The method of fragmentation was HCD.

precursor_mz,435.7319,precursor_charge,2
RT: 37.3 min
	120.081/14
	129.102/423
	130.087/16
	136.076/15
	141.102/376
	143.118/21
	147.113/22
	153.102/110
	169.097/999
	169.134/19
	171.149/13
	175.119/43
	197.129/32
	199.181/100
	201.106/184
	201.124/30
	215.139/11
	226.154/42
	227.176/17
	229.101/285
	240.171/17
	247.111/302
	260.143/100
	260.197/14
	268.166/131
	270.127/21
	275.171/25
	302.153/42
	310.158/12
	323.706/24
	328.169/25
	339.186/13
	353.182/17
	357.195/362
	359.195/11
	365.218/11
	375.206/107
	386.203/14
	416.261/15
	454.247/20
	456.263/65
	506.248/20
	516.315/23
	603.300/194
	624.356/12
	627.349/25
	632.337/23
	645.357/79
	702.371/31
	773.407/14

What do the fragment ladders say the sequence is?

The neutral mass of the precursor (m/z 435.7319, 2+) is 869.449 Da.

y ladder from the C-terminus, baseline water + proton = 19.018:
y2 247.111: +228.093 = a mass that would fit D + L/I, or E + V, or M + P, or N + N
y3 375.206: +128.095 = K
y4 506.248: +131.042 = M
y5 603.300: +97.052 = P
y6 702.371: +99.071 = V
y7 773.407: +71.036 = A
What remains between the final y ion and the whole peptide (MH+)? 97.05 = P

The b ladder begins at 1.007 (a proton) and is read from the N-terminus:
b2 169.097: +168.090 = a mass that would fit A + P
b3 268.166: +99.069 = V
b4 365.218: +97.052 = P
b6 624.356: +259.138 = a mass that would fit K + M
Step from the last b ion to MH+ less water: 228.09 = a mass that would fit M + P, or N + N

From these steps alone: PAVPMK<228.093>.

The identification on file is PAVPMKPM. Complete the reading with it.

The gap of 228.093 is PM, calculated 228.093.
Its calculated mass is 869.450 Da, and the precursor gives 869.449.

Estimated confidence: 99%
Identified fragments: y2 (247.111); y3 (375.206); y4 (506.248); y5 (603.300); y5 2+ (302.153); y6 (702.371); y7 (773.407); b2 (169.097); b3 (268.166); b4 (365.218); b6 (624.356); y2-H2O (229.101); y3-H2O (357.195); a2 (141.102); a3 (240.171); internal VP-CO (169.134); internal VP (197.129); internal KP (226.154); internal MK (260.143); internal VPM (328.169); internal PMKP (454.247); internal VPMK (456.263)